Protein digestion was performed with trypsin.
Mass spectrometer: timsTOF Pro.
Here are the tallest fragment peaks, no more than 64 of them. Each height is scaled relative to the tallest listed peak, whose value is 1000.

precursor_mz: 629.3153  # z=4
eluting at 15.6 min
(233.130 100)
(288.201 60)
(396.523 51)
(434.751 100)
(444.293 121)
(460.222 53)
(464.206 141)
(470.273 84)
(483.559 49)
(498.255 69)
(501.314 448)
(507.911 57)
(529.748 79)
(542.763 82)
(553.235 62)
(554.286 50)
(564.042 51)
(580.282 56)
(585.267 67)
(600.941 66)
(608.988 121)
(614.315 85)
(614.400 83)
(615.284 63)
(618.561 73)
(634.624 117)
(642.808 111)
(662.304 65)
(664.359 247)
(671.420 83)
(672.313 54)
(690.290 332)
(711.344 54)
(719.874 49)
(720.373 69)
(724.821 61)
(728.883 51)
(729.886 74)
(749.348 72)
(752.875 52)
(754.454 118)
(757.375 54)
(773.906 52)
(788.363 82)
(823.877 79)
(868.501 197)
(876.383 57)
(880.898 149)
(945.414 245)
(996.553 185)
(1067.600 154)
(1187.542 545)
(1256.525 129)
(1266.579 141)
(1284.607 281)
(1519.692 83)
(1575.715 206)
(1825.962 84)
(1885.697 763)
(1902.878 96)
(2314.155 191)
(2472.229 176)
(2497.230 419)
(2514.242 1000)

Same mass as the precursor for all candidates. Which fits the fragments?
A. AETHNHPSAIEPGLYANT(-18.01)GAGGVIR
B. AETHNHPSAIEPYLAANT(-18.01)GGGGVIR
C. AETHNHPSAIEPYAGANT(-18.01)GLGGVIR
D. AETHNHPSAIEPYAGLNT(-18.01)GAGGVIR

Select C (AETHNHPSAIEPYAGANT(-18.01)GLGGVIR).

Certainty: 90%
Peak annotations: prec = 2514.242; b(11) = 1187.542; y(5) = 501.314; b(6) = 690.290; b(12) = 1284.607; y(14)(2+) = 664.359; b(9) = 945.414; b(15) = 1575.715; y(9) = 868.501; y(23) = 2314.155; y(11) = 996.553; y(12) = 1067.600; b(17)(2+) = 880.898; b(12)-H2O = 1266.579; b(9)-H2O(2+) = 464.206; y(4) = 444.293; y(8) = 754.454; b(12)(2+) = 642.808; y(9)(2+) = 434.751; y(10)(2+) = 470.273; y(6) = 614.400; y(7) = 671.420; b(15)(2+) = 788.363; b(10)(2+) = 529.748; b(16)(2+) = 823.877; int PSAIE = 498.255; y(15)-NH3(2+) = 720.373; b(11)-H2O(2+) = 585.267; a(6) = 662.304; b(18)(3+) = 615.284; b(5) = 553.235; y(2) = 288.201; int PYAGA = 460.222; y(15)(2+) = 728.883; b(11)(3+) = 396.523; y(15)-H2O(2+) = 719.874